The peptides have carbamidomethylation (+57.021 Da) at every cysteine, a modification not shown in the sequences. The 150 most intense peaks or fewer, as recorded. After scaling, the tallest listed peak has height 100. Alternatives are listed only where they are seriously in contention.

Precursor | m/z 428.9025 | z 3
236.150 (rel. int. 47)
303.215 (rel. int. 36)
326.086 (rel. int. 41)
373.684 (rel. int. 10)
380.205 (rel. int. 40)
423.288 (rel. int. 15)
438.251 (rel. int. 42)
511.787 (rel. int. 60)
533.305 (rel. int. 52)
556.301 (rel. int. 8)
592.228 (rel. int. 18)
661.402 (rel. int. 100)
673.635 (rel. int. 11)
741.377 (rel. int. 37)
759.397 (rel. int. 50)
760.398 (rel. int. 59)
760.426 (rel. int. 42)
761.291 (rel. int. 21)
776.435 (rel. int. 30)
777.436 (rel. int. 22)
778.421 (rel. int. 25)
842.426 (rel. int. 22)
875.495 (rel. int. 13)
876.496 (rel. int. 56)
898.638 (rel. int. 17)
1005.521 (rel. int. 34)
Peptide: VYFVDKTEKR, 99%
Elemental formula: C59H93N15O17
Precursor mass error: -1.3 ppm
Share of listed intensity explained: 49%
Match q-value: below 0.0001
Taxon: Flavobacterium johnsoniae
Measured neutral mass: 1283.686 Da
Order not fixed by the main ion series: V1-Y2, T7-E8, K9-R10
Annotated peaks:
| m/z | ion |
|---|---|
| 303.215 | y2 |
| 533.305 | y4 |
| 661.402 | y5 |
| 776.435 | y6 |
| 875.495 | y7 |
| 438.251 | y7 2+ |
| 511.787 | y8 2+ |
| 759.397 | y6-NH3 |
| 380.205 | y6-NH3 2+ |
| 777.436 | y6 13C |

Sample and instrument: Sample origin: Flavobacterium johnsoniae. Conditions of this sample: medium: CYE medium. Proteins were subjected to digestion with trypsin. The data come from timsTOF Pro.